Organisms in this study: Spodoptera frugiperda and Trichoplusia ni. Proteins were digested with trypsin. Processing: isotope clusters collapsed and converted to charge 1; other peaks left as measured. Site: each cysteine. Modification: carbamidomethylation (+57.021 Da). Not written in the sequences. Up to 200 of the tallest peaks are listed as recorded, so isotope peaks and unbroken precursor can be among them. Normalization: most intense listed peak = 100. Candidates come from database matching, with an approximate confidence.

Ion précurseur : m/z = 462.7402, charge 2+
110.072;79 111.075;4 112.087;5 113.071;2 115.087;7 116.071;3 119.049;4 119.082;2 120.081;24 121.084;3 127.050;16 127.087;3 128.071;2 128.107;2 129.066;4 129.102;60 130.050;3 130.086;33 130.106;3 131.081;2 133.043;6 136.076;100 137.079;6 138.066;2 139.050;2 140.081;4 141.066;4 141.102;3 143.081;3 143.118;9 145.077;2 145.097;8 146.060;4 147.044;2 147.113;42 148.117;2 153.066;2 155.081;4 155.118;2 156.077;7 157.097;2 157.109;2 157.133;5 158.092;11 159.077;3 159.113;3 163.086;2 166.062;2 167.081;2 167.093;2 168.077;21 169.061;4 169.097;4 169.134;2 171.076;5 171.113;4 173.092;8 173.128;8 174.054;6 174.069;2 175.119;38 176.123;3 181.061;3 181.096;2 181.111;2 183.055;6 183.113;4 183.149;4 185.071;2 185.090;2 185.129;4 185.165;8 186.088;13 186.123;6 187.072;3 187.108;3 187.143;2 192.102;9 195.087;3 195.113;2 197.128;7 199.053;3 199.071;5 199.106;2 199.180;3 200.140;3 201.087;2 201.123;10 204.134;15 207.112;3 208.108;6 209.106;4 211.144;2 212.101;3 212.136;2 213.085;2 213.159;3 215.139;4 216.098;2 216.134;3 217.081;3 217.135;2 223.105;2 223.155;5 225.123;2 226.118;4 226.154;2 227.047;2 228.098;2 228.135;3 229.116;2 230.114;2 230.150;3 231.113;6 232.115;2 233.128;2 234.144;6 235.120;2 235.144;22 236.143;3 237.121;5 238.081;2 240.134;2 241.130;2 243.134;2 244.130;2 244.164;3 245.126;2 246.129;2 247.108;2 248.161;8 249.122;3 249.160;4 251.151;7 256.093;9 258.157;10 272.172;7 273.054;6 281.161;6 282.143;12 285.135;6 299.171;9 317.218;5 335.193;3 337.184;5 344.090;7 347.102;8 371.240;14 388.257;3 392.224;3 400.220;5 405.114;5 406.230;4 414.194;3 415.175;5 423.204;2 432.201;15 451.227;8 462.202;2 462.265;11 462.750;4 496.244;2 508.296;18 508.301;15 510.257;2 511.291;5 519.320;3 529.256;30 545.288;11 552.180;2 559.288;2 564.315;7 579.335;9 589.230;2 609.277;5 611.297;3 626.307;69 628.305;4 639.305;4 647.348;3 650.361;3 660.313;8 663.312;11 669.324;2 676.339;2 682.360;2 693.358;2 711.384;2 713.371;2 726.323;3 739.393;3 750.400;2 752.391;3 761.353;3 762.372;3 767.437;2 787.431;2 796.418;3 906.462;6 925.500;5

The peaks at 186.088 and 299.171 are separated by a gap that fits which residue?
Delta = 113.083; match: leucine or isoleucine (L/I) (residue mass 113.084).

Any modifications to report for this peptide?
No reportable modification.

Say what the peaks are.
{"112.087": "R-NH3 immonium", "133.043": "C(cam) immonium", "157.109": "y1-H2O", "158.092": "a2", "168.077": "b2-H2O", "169.061": "b2-NH3", "175.119": "y1", "176.123": "y1 iso1", "186.088": "b2", "272.172": "y2", "281.161": "b3-H2O", "282.143": "b3-NH3", "299.171": "b3", "414.194": "y3-H2O", "415.175": "y3-NH3", "432.201": "y3", "529.256": "y4", "609.277": "y5-NH3", "626.307": "y5", "739.393": "y6", "796.418": "y7"}

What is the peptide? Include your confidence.
QGLPPCPR
Estimated confidence: firm, 99%

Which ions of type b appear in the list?
b2 and b3.

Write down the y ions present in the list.
y1, y2, y3, y4, y5, y6 and y7.

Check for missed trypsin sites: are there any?
Count: 0.

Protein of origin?
Host cell factor 1 (LOC118270951, A0A2H1WX93, Spodoptera frugiperda), residues 120 to 127; the same sequence is also encoded elsewhere (other genes: 1).